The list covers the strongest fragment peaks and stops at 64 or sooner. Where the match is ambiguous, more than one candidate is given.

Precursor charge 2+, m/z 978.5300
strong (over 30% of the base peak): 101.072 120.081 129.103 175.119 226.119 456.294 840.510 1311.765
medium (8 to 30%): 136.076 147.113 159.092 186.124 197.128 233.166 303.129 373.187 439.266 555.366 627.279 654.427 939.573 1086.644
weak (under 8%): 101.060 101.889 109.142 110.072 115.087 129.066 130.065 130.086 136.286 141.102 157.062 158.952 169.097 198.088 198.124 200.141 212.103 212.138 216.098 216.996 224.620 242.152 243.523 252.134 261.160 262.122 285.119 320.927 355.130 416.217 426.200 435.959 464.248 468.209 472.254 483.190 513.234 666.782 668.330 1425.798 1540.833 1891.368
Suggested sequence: SSQLNNPQFVWVVPALR isolated at M+1
Confidence in the match: good, 85%
Runners-up: another sequence or form (speculative, 15%)
Elemental formula: C90H139N25O24; Matched intensity: 71%; Bonds covered: 11 of 16; Protein match: Ubiquitin carboxyl-terminal hydrolase 24 (USP24, Q9UPU5); Order not fixed by the main ion series: S1-Q3, P7-Q8, P14-L16
Fragment ions: y_4 at 456.294; y_11 at 1311.765; imm(Q) at 101.072; y_7 at 840.510; internal PQ at 226.119; imm(F) at 120.081; y_1 at 175.119; y_5 at 555.366; y_6 at 654.427; y_9 at 1086.644; y_8 at 939.573; y_4-NH3 at 439.266; b_3 at 303.129; internal PQF at 373.187; imm(W) at 159.092; internal VP at 197.128; b_6-NH3 at 627.279; y_12 at 1425.798; internal QL at 242.152; internal PA-CO at 141.102; b_3-H2O at 285.119; internal SQ at 216.098; internal NP at 212.103; internal PQFV at 472.254; b_5-NH3 at 513.234; b_4 at 416.217; b_2-H2O at 157.062; internal PQ-CO at 198.124; internal SQ-H2O at 198.088; internal PA at 169.097

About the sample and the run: Sample species: Homo sapiens. Recorded for this sample: material: peripheral blood mononuclear cells; treatment: inflammatory stimulation; extract: cytoplasmic protein fraction; method: Q Exactive, shotgun LC-MS/MS. The proteins were cleaved with trypsin. Ion dissociation was performed by HCD.